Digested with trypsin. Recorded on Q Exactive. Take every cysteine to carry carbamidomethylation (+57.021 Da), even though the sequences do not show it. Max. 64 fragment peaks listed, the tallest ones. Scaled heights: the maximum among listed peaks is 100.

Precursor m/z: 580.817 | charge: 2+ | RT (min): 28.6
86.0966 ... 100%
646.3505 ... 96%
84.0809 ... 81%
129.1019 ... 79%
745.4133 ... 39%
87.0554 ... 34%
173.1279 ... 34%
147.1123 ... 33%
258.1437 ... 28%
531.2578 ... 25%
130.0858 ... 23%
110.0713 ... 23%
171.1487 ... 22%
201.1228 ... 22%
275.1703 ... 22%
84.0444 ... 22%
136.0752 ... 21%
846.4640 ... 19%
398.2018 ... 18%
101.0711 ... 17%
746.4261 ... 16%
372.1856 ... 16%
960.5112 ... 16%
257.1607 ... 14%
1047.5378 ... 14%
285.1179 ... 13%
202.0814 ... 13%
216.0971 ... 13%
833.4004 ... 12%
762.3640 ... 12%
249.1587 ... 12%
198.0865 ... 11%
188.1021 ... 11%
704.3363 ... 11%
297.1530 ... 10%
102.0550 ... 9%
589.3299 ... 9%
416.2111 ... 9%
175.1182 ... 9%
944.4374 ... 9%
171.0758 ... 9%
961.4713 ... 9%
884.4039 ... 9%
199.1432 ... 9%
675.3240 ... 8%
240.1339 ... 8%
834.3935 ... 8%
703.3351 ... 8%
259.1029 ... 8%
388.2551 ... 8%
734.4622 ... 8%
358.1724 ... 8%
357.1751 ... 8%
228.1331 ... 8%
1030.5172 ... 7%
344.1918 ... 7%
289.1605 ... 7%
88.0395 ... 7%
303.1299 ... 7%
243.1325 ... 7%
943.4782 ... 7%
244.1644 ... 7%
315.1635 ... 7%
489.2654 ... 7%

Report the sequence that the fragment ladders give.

The precursor m/z of 580.817 at charge 2+ translates to a neutral mass of 1159.619 Da.

y series from the C-terminal end, starting value H2O + H+ (19.018):
y1 147.1123: +128.0945 = K
y2 275.1703: +128.0580 = Q
y3 388.2551: +113.0848 = L/I
y5 589.3299: +201.0748 = a gap that could be N + S
y6 646.3505: +57.0206 = G
y7 745.4133: +99.0628 = V
y8 846.4640: +101.0507 = T
y9 960.5112: +114.0472 = N
y10 1047.5378: +87.0266 = S
Spacing between the final y ion and MH+: 113.09 = L/I

Reading from the N-terminal end, the b series starts at a proton (1.007):
b2 201.1228: +200.1155 = a gap that could be L/I + S, or T + V
b3 315.1635: +114.0407 = N
b4 416.2111: +101.0476 = T

What the steps support is LSNTVG[gap 201.0748]LQK; they leave the rest open. L is written for L/I.

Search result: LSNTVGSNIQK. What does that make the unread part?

The gap of 201.0748 is SN, calculated 201.075.
Whole peptide: calculated 1159.620 Da, measured 1159.619.

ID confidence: secure
Matched peaks:
imm(Q-NH3)	84.0444
imm(K-NH3)	84.0809
imm(L/I)	86.0966
imm(N)	87.0554
imm(Q)	101.0711
y(1)-H2O	129.1019
y(1)-NH3	130.0858
y(1)	147.1123
a(2)	173.1279
int(NT-CO)	188.1021
int(NT-H2O)	198.0865
b(2)	201.1228
int(SN)	202.0814
int(NT)	216.0971
int(NI)	228.1331
y(2)-H2O	257.1607
y(2)-NH3	258.1437
int(GSN)	259.1029
y(2)	275.1703
int(SNT-H2O)	285.1179
b(3)-H2O	297.1530
int(SNT)	303.1299
b(3)	315.1635
int(VGSN)	358.1724
int(NTVG)	372.1856
y(3)	388.2551
b(4)-H2O	398.2018
b(4)	416.2111
y(5)	589.3299
y(6)	646.3505
y(7)	745.4133
y(8)	846.4640
y(9)-NH3	943.4782
y(9)	960.5112
y(10)-NH3	1030.5172
y(10)	1047.5378